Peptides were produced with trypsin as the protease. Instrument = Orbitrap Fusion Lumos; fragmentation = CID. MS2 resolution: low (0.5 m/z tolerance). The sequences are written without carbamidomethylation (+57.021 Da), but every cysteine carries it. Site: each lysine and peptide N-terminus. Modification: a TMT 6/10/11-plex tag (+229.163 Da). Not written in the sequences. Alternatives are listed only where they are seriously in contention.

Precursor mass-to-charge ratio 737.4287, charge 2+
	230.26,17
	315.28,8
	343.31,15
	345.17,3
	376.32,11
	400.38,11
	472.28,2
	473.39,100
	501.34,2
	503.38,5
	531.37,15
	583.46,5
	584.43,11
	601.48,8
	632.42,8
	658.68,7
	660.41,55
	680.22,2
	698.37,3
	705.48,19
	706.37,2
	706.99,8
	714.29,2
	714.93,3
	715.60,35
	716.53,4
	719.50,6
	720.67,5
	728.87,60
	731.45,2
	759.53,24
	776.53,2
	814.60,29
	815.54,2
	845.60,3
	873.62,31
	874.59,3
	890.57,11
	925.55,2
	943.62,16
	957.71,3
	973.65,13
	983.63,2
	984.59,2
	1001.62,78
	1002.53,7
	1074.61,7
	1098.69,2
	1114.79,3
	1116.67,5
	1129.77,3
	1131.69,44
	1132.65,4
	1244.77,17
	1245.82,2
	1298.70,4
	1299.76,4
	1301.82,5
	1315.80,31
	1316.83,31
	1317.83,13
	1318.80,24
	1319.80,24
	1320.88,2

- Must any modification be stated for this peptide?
  Nope.

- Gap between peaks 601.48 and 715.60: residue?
  Difference 114.12, in line with asparagine (N) (residue mass 114.04).

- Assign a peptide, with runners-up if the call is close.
  - LGMEVNQPK - near certain

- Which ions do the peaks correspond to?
  376.32 is y1 +K, 473.39 is y2 +P, 601.48 is y3 +Q, 715.60 is y4 +N, 814.60 is y5 +V, 943.62 is y6 +E, 472.28 is y6^2, 1074.61 is y7 +M, 1131.69 is y8 +G, 343.31 is b1 +L, 400.38 is b2 +G, 531.37 is b3 +M, 660.41 is b4 +E, 759.53 is b5 +V, 873.62 is b6 +N, 1001.62 is b7 +Q, 1098.69 is b8 +P, 583.46 is y3-H2O, 584.43 is y3-NH3, 925.55 is y6-H2O, 983.63 is b7-H2O, 984.59 is b7-NH3, 315.28 is a1, 503.38 is a3, 632.42 is a4, 731.45 is a5, 845.60 is a6, 973.65 is a7, 728.87 is p-H2O^2, 716.53 is y4 iso1, 815.54 is y5 iso1, 874.59 is b6 iso1, 1002.53 is b7 iso1, 1132.65 is y8 iso1

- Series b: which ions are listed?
  b1, b2, b3, b4, b5, b6, b7 and b8.

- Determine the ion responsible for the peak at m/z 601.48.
  The ion y3 accounts for m/z 601.48: the last 3 residues (QPK), charge 1+.